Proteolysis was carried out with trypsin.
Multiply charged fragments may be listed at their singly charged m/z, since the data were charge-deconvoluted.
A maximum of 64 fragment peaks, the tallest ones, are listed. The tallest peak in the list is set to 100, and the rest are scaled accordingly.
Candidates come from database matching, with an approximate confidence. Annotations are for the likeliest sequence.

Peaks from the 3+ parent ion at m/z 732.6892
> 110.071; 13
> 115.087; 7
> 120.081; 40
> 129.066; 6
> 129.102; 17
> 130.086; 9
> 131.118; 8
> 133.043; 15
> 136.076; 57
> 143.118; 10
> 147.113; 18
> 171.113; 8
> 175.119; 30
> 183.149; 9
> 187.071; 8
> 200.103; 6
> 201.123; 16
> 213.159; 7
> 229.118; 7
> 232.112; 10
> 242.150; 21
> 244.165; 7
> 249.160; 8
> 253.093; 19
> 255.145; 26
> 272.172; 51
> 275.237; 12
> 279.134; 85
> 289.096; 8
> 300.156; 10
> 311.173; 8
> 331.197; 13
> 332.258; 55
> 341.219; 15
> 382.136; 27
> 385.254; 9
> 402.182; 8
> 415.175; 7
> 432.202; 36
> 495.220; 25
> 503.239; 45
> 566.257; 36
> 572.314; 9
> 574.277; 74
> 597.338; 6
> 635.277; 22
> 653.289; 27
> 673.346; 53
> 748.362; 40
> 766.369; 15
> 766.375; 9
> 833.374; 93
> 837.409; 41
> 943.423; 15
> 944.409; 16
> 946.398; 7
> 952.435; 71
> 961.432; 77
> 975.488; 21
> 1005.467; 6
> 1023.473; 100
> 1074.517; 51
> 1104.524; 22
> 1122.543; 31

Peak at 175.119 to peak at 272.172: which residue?
The two peaks differ by 97.053; this matches proline (P), residue mass 97.053.

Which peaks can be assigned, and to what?
mz,ion
110.071,imm H
133.043,imm C(cam)
143.118,internal AV-CO
171.113,internal AV
175.119,y1
187.071,internal AD
201.123,internal SL
213.159,internal VL
242.150,internal LQ
253.093,b2
255.145,y2-NH3
272.172,y2
289.096,internal QC(+57.02)
300.156,internal LAD
341.219,internal VLQ
382.136,b3
402.182,internal LQC(+57.02)
415.175,y3-NH3
432.202,y3
495.220,b4
503.239,y4
566.257,b5
574.277,y5
635.277,b6-H2O
653.289,b6
673.346,y6
748.362,b7-H2O
766.375,b7
833.374,y7
837.409,b8
944.409,y8-NH3
952.435,b9
961.432,y8
1005.467,b10-H2O
1023.473,b10
1074.517,y9
1104.524,b11-H2O
1122.543,b11

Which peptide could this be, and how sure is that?
DHELASLADAVLQC(+57.02)VAAC(+57.02)PR
Confidence: confident
Alternative assignments: -

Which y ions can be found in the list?
y1, y2, y3, y4, y5, y6, y7, y8 and y9.

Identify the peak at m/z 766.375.
The peak at m/z 766.375 is the ion b7, which here means the first 7 residues (DHELASL), charge 1+.

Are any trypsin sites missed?
Missed cleavages: none.

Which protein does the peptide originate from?
LOW QUALITY PROTEIN: actin-related protein 10 (LOC118278081, A0A9R0F0N7, Spodoptera frugiperda), residues 247 to 266.